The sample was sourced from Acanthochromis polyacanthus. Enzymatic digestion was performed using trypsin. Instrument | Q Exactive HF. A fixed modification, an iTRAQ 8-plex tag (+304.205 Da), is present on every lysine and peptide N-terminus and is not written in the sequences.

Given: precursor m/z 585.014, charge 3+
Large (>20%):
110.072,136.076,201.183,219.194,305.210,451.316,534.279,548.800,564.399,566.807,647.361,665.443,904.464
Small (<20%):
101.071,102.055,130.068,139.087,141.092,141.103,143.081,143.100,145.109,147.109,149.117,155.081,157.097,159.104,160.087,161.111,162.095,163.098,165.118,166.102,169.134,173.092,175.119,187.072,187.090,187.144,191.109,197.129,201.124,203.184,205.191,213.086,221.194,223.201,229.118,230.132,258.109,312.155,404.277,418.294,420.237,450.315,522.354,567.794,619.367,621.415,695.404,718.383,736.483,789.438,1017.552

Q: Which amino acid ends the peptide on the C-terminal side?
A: It is lysine (K).

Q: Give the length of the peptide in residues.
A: Length: 11 residues.

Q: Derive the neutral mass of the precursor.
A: Taking the proton mass 1.00728 off the m/z and then multiplying by 3 gives 1752.020 Da.

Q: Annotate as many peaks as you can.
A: 451.32 y1, 564.40 y2, 665.44 y3, 736.48 y4, 420.24 b1, 534.28 b2, 647.36 b3, 789.44 b5, 904.46 b6, 1017.55 b7, 619.37 a3, 258.11 internal AAD, 305.21 whole tag

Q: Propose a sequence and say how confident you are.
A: DNLAADLATLK
Est. probability: 0.99

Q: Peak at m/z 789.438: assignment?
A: The annotation at m/z 789.438 is b5, which stands for the first 5 residues (DNLAA), charge 1+.

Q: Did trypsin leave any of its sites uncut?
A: Count: 0.

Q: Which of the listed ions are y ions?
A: y1, y2, y3 and y4.

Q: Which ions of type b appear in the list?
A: b1, b2, b3, b5, b6 and b7.